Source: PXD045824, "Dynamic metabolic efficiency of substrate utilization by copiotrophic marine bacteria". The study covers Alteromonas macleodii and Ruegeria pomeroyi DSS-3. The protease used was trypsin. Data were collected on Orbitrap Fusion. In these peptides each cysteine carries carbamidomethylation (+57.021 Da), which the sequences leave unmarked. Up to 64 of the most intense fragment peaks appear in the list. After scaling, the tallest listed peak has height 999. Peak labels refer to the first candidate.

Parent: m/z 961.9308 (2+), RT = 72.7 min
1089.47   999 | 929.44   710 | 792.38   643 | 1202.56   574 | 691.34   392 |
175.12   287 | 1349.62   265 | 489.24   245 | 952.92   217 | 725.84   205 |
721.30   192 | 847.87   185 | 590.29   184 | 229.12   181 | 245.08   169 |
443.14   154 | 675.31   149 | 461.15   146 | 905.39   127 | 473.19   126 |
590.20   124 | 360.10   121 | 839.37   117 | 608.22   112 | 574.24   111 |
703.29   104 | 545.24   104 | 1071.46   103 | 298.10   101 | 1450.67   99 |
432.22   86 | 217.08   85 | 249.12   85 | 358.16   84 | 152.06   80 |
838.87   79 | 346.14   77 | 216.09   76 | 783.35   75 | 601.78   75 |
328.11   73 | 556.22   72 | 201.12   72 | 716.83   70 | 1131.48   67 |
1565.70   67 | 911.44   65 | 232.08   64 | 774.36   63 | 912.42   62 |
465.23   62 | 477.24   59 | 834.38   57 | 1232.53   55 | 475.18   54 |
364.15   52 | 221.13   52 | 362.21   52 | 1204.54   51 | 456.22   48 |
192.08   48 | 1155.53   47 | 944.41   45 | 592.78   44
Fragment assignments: {"175.12": "y1", "201.12": "a2", "217.08": "int DT", "221.13": "int TF-CO", "229.12": "b2", "245.08": "int DE", "249.12": "int TF", "298.10": "int CH", "358.16": "b3", "360.10": "int DED", "362.21": "int TFL", "364.15": "int DTF", "432.22": "y4", "456.22": "y9-H2O 2+", "461.15": "int DEDT", "465.23": "y9 2+", "473.19": "b4", "477.24": "int DTFL", "489.24": "y5", "545.24": "y10 2+", "556.22": "b5-H2O", "574.24": "b5", "590.29": "y6", "592.78": "y11-H2O 2+", "601.78": "y11 2+", "691.34": "y7", "703.29": "b6-H2O", "716.83": "y13-H2O 2+", "721.30": "b6", "725.84": "y13 2+", "783.35": "y14 2+", "792.38": "y8", "834.38": "b7", "838.87": "y15-H2O 2+", "839.37": "y15-H2O 2+ isotope", "847.87": "y15 2+", "905.39": "y16 2+", "911.44": "y9-H2O", "912.42": "y9-NH3", "929.44": "y9", "952.92": "precursor-H2O 2+", "1071.46": "y10-H2O", "1089.47": "y10", "1131.48": "b9", "1202.56": "y11", "1232.53": "b10", "1349.62": "y12", "1450.67": "y13", "1565.70": "y14"}
Candidate: IDEDTFLCHTTTGGAER
Certainty: 99%
Theoretical neutral mass: 1921.8476 Da
Mass error: -0.3 ppm
Intensity explained: 87%
Bond coverage: 14 of 16
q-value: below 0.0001
Protein's organism: Ruegeria pomeroyi
Order not fixed by the main ion series: G14-E16